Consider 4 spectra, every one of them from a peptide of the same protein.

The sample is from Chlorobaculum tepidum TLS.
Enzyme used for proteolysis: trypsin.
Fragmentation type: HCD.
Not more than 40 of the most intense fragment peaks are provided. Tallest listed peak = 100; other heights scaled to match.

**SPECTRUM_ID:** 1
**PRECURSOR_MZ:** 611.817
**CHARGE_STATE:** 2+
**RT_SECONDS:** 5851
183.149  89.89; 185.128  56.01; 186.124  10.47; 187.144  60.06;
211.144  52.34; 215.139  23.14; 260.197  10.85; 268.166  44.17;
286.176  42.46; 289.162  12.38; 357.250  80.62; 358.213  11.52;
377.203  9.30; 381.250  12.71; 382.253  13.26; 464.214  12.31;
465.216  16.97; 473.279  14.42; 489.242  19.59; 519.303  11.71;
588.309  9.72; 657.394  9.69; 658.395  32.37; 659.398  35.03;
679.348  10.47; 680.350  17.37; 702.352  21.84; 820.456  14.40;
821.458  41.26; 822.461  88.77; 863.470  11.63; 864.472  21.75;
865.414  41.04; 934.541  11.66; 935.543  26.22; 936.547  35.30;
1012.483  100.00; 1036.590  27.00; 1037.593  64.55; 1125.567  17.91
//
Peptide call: PIFYNVAEGGR
Probability correct: 99%
Peak assignments:
y9+ 1012.48
a2+ 183.15
b2+ 211.14
y8+ 865.41
y7+ 702.35
y5+ 489.24
y10+ 1125.57
y3+ 289.16
b3+ 358.21
y6+ 588.31

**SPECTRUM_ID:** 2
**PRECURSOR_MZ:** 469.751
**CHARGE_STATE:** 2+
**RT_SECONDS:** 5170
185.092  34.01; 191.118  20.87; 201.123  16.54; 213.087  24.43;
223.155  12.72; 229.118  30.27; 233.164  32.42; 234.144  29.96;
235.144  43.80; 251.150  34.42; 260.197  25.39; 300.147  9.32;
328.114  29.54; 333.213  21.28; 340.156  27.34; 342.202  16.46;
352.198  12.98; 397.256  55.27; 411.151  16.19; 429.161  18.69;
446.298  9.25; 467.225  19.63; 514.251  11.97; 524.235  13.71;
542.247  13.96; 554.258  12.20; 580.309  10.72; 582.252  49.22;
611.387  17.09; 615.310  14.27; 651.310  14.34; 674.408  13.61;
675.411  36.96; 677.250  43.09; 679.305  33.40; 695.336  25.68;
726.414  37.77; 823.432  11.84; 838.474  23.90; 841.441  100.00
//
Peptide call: PDDTIHLK
Probability correct: 99%
Peak assignments:
y7+ 841.44
y3+ 397.26
y6+ 726.41
internal IH 251.15
a2+ 185.09
b6+ 679.31
b3+ 328.11
b6++ 340.16
y2+ 260.20
b2+ 213.09
internal DTIH 467.23
b4+ 429.16
y5+ 611.39
b4-H2O+ 411.15
a6+ 651.31
b5+ 542.25
b5-H2O+ 524.24
internal TIH 352.20
internal IH-CO 223.16
a5+ 514.25
y7-H2O+ 823.43

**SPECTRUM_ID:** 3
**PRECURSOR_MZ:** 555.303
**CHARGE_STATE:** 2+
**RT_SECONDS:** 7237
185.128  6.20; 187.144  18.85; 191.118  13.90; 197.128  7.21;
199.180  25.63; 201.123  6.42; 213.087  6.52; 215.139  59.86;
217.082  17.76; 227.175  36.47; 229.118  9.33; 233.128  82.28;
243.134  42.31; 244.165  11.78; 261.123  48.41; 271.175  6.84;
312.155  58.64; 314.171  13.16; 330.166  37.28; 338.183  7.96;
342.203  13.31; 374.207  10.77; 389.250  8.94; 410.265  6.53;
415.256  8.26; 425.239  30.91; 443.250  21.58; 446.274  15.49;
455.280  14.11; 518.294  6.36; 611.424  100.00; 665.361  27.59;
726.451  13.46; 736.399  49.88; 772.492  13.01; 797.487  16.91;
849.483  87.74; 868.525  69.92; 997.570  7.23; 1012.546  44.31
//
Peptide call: PYLAFETIR
Probability correct: 99%
Peak assignments:
y7+ 849.48
a2+ 233.13
y6+ 736.40
b2+ 261.12
y8+ 1012.55
y5+ 665.36
b3+ 374.21
y3+ 389.25
y2-NH3+ 271.18
y4+ 518.29

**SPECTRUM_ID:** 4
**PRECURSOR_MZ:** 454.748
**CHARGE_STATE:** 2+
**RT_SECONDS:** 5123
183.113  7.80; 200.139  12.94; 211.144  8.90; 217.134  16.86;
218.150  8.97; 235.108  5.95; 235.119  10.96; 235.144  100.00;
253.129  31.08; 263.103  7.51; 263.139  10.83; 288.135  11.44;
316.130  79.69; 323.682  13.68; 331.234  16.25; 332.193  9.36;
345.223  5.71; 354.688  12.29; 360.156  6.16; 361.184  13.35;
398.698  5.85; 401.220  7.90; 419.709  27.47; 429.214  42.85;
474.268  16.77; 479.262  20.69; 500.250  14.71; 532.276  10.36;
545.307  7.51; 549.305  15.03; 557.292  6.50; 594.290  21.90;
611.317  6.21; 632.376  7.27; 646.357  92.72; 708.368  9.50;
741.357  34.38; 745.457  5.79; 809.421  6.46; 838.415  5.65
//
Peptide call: VYPW[Dioxidation]IAK
Probability correct: 90%
Peak assignments:
a2+ 235.14
y5+ 646.36
internal PW[Dioxidation]I 429.21
y3+ 331.23
y4+ 549.31
internal PW[Dioxidation]IA 500.25
y5++ 323.68
y2-H2O+ 200.14
b2+ 263.14
y4-NH3+ 532.28
y2+ 218.15
y6+ 809.42

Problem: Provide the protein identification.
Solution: Glutamate synthase [NADPH] large chain (gltB, Q8KFC6).